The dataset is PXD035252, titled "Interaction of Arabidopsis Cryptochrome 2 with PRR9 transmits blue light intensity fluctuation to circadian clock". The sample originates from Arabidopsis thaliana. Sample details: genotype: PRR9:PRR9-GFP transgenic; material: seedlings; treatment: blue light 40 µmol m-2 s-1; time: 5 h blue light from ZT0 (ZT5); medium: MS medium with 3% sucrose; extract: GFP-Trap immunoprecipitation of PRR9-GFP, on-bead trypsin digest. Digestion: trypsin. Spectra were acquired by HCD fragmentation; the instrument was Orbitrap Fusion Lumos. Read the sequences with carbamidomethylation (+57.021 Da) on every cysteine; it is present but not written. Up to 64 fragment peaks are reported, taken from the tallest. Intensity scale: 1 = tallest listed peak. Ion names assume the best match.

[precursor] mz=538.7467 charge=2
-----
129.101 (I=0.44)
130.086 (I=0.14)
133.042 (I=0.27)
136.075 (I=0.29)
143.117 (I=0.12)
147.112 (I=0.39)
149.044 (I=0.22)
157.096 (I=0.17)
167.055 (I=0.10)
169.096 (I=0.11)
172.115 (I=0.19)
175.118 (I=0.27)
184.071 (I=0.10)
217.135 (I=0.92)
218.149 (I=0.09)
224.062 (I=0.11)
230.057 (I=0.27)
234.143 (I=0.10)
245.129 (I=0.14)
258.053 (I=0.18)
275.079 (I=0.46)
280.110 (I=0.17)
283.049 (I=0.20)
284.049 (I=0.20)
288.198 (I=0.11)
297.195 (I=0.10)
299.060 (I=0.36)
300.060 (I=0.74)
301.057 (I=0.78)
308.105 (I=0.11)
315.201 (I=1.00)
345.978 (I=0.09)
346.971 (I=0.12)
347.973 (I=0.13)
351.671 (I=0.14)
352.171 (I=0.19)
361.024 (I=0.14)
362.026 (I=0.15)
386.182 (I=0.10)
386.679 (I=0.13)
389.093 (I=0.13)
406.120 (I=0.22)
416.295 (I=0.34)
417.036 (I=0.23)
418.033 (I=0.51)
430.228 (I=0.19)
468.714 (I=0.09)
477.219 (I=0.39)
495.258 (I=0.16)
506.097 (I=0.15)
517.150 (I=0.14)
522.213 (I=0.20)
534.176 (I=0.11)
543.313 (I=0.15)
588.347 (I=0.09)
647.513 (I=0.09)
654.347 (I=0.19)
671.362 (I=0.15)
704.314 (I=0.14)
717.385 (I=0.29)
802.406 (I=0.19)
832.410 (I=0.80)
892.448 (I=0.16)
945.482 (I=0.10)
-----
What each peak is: 147.112 [y1] | 218.149 [y2] | 315.201 [y3] | 430.228 [y4] | 543.313 [y5] | 671.362 [y6] | 802.406 [y7] | 275.079 [b2] | 406.120 [b3] | 534.176 [b4] | 129.101 [y1-H2O] | 130.086 [y1-NH3] | 654.347 [y6-NH3] | 258.053 [b2-NH3] | 389.093 [b3-NH3] | 517.150 [b4-NH3] | 133.042 [a1]
Ranked matches: {"CNMQIDPAK": 0.99}
Modified residues: only the fixed ones
Formula: C43H73N13O15S2
Theoretical neutral mass: 1075.4791 Da
Share of listed intensity explained: 29%
Backbone bonds with an ion: 7 of 8
Measured neutral mass: 1075.479 Da
Order taken from the database: C1-N2